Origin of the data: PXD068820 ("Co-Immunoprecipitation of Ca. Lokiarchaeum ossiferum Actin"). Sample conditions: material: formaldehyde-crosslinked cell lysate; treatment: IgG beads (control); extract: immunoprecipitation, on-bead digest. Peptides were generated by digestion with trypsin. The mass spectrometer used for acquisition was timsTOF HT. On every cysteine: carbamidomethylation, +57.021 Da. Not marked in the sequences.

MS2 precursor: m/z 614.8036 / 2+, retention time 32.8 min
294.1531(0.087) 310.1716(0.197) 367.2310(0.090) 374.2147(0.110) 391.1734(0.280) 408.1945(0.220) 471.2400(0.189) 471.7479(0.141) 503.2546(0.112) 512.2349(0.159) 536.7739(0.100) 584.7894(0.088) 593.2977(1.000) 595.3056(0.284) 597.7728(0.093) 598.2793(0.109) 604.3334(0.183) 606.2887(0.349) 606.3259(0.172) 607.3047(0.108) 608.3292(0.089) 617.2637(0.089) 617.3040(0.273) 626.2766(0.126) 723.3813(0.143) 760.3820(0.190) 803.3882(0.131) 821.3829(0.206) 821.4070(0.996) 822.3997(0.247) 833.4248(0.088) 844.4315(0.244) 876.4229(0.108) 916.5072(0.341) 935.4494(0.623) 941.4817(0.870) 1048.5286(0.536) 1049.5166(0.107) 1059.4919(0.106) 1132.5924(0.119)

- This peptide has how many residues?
  10 residues long.

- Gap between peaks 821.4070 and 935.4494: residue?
  gap=114.0424; residue=asparagine (N); residue mass=114.0429

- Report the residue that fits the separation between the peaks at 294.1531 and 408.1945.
  It works out to 114.0414, which fits asparagine (N) (residue mass 114.0429).

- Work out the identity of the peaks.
  310.1716 [y2]; 595.3056 [y5]; 821.4070 [y7]; 935.4494 [y8]; 1048.5286 [y9]; 294.1531 [b2]; 408.1945 [b3]; 803.3882 [y7-H2O]; 391.1734 [b3-NH3]; 617.2637 [b5-NH3]; 606.2887 [precursor-NH3^2]; 512.2349 [internal-PEGID]

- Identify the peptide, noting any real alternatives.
    (+43.01)-HLNPEGIDYK [90%]

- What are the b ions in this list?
  b2 and b3.

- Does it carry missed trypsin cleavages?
  None present.

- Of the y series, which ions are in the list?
  y2, y5, y7, y8 and y9.